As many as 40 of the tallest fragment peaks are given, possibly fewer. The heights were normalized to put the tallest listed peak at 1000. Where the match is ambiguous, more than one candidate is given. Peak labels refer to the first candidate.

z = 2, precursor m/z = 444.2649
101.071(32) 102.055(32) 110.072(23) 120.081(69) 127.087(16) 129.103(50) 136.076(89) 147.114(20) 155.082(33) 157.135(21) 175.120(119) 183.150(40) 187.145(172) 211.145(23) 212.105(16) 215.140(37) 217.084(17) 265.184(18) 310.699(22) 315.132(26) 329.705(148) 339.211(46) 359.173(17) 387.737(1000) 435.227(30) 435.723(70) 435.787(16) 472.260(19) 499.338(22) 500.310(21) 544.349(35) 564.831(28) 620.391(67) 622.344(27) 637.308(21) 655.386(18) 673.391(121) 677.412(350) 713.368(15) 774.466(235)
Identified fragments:
imm. Q	101.071
imm. E	102.055
y1-H2O	129.103
y1	147.114
a2	187.145
b2	215.140
y5	544.349
y6-H2O	655.386
y6	673.391
Leading candidate: TLEGQIVK
ID confidence: 90%
Alternative assignments: none
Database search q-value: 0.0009
Measured neutral mass: 886.515 Da
Residues the ladder does not order: T1-L2, G4-V7

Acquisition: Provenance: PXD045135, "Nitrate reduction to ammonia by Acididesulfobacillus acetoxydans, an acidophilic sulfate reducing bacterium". The sample was prepared from Acididesulfobacillus acetoxydans. Conditions of this sample: strain: DSM 29876; material: cells; medium: anoxic basal medium with glycerol and yeast extract; time: mid-exponential phase; treatment: sulfate as electron acceptor (20 mM sulfate). Protein cleavage by trypsin. MS instrument: Orbitrap Exploris 480 | fragmentation: HCD.